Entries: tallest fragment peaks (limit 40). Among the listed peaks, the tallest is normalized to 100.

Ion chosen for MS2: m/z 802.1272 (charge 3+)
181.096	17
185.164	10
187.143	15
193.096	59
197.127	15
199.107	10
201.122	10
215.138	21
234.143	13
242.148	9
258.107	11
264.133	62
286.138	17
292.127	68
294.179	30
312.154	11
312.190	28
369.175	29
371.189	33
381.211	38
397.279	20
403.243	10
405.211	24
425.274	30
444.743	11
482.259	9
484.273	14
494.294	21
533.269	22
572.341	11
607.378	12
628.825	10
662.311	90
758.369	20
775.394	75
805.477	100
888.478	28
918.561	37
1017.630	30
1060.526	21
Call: [+57.0215]-YALQELLGDITLVIPTLIFSK, likely
Measured neutral mass: 2403.360 Da
Ions assigned:
- y2, 234.14
- y3, 381.21
- y4, 494.29
- y5, 607.38
- y7, 805.48
- y7^2, 403.24
- y8, 918.56
- y9, 1017.63
- b2, 292.13
- b3, 405.21
- b4, 533.27
- b5, 662.31
- b6, 775.39
- b7, 888.48
- b9, 1060.53
- b6-NH3, 758.37
- a1, 193.10
- a2, 264.13
- internal PT-H2O, 181.10
- internal IT-CO, 187.14
- internal IT-H2O, 197.13
- internal PT, 199.11
- internal IT, 215.14
- internal LQ, 242.15
- internal QE, 258.11
- internal LGD, 286.14
- internal IPT-H2O, 294.18
- internal IPT, 312.19
- internal LQE, 371.19
- internal IPTL, 425.27
- internal LQEL, 484.27
- internal PTLIF, 572.34

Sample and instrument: Protein cleavage by trypsin. Dissociation method: HCD.